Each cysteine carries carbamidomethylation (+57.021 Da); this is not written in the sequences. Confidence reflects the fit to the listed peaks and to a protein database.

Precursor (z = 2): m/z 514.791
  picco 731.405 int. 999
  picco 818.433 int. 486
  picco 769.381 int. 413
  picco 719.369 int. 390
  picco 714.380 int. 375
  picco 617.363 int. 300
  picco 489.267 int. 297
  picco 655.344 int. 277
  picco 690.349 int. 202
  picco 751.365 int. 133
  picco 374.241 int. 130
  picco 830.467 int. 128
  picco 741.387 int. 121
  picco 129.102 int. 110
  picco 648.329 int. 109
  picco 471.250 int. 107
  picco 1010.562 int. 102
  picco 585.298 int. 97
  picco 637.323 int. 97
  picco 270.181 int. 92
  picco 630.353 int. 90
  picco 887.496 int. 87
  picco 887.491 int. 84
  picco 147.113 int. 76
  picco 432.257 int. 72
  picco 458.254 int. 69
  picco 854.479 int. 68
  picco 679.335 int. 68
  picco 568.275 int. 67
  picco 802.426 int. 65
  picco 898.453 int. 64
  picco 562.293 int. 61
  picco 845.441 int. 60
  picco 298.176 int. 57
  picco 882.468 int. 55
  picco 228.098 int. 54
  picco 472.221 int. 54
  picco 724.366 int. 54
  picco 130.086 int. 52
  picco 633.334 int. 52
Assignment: (+27.99)-LGVNKDNLK (0.90)
Chemical formula: C44H77N13O15; Monoisotopic mass: 1027.5662 Da; Intensity explained: 58%; Source protein: Chlorophyll a-b binding protein, chloroplastic (CHLRE_12g508750v5, A8IKC8); Residues: 56-64; Taxon: Chlamydomonas reinhardtii; Precursor neutral mass: 1027.567 Da
Fragment matches:
  picco 731.405 int. 999 y6
  picco 818.433 int. 486 ?
  picco 769.381 int. 413 b7
  picco 719.369 int. 390 ?
  picco 714.380 int. 375 y6-NH3
  picco 617.363 int. 300 y5
  picco 489.267 int. 297 y4
  picco 655.344 int. 277 b6
  picco 690.349 int. 202 ?
  picco 751.365 int. 133 ?
  picco 374.241 int. 130 y3
  picco 830.467 int. 128 y7
  picco 741.387 int. 121 a7
  picco 129.102 int. 110 y1-H2O
  picco 648.329 int. 109 ?
  picco 471.250 int. 107 ?
  picco 1010.562 int. 102 ?
  picco 585.298 int. 97 ?
  picco 637.323 int. 97 ?
  picco 270.181 int. 92 a3
  picco 630.353 int. 90 ?
  picco 887.496 int. 87 y8
  picco 887.491 int. 84 ?
  picco 147.113 int. 76 y1
  picco 432.257 int. 72 ?
  picco 458.254 int. 69 ?
  picco 854.479 int. 68 a8
  picco 679.335 int. 68 ?
  picco 568.275 int. 67 ?
  picco 802.426 int. 65 ?
  picco 898.453 int. 64 ?
  picco 562.293 int. 61 ?
  picco 845.441 int. 60 ?
  picco 298.176 int. 57 b3
  picco 882.468 int. 55 b8
  picco 228.098 int. 54 ?
  picco 472.221 int. 54 ?
  picco 724.366 int. 54 ?
  picco 130.086 int. 52 y1-NH3
  picco 633.334 int. 52 ?

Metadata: The sample derives from Chlamydomonas reinhardtii. Sample conditions: material: cells, membrane-enriched pellet; treatment: control (UV-B blocked); time: 16 h; medium: High Salt Medium. For digestion, trypsin was used. The instrument in this experiment was Q Exactive HF.